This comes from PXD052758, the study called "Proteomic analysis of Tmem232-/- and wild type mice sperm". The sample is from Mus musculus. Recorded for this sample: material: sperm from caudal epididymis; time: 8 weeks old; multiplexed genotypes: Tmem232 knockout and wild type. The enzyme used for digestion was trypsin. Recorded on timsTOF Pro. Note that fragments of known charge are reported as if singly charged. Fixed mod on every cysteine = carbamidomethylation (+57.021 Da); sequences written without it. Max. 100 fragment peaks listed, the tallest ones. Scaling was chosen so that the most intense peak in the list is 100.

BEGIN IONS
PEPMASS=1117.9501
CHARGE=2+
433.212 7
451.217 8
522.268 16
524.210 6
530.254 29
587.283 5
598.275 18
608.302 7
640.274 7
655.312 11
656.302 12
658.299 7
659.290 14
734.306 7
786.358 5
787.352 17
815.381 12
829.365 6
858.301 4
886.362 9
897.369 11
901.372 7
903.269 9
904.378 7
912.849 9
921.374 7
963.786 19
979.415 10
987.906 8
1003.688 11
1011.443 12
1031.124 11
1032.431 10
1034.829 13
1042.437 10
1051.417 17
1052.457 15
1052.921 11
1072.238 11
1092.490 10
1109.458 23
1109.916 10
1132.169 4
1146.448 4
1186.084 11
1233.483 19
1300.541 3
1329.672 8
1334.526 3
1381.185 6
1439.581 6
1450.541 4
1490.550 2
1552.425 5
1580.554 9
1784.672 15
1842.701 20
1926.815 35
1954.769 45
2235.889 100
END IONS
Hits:
  AEAKEESEESDEDMGFGLFD: good, 90%
Mods: none; Molecular formula: C93H135N21O41S; Theoretical neutral mass: 2233.8845 Da; Precursor mass error: +0.5 ppm; Matched intensity: 23%; Bond coverage: 9 of 19; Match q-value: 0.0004; Taxon: Mus musculus; Neutral mass: 2233.886 Da
Assigned peaks: 433.21 -> y(4)-H2O; 451.22 -> y(4); 598.28 -> y(5); 655.31 -> y(6); 658.30 -> b(6); 786.36 -> y(7); 901.37 -> y(8); 912.85 -> b(17)-NH3++; 1042.44 -> b(19)-H2O++; 1051.42 -> b(19)++; 1334.53 -> b(12); 1490.55 -> y(13); 1580.55 -> b(14); 1784.67 -> b(16); 1954.77 -> b(18)